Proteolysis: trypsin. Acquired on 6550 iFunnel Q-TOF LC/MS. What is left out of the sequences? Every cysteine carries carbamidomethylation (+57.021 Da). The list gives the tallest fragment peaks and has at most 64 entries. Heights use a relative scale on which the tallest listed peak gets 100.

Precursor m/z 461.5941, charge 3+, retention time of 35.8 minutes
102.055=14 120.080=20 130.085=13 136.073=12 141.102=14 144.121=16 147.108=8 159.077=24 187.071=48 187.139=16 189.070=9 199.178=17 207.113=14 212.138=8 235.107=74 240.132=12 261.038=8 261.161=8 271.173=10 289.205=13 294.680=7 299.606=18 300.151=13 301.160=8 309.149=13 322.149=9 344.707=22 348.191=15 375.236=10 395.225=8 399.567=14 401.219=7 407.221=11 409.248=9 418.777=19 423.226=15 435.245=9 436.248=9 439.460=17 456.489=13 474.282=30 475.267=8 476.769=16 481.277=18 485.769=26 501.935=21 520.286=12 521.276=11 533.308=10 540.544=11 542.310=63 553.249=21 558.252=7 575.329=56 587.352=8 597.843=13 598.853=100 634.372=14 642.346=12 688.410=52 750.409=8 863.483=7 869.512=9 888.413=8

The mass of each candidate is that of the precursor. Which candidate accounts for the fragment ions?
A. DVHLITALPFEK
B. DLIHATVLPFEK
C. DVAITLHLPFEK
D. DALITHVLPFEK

D, i.e. DALITHVLPFEK. Matched b and y ions stand at 5 for A, 6 for B, 5 for C and 9 for D.

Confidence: 0.99
Annotated peaks: 102.06 [imm E] | 120.08 [imm F] | 130.09 [y1-NH3] | 159.08 [a2] | 187.07 [b2] | 300.15 [b3] | 395.23 [b4-H2O] | 423.23 [y3] | 435.25 [y7^2] | 476.77 [y8-H2O^2] | 485.77 [y8^2] | 533.31 [y9-H2O^2] | 542.31 [y9^2] | 598.85 [y10^2] | 634.37 [y11^2] | 750.41 [b7]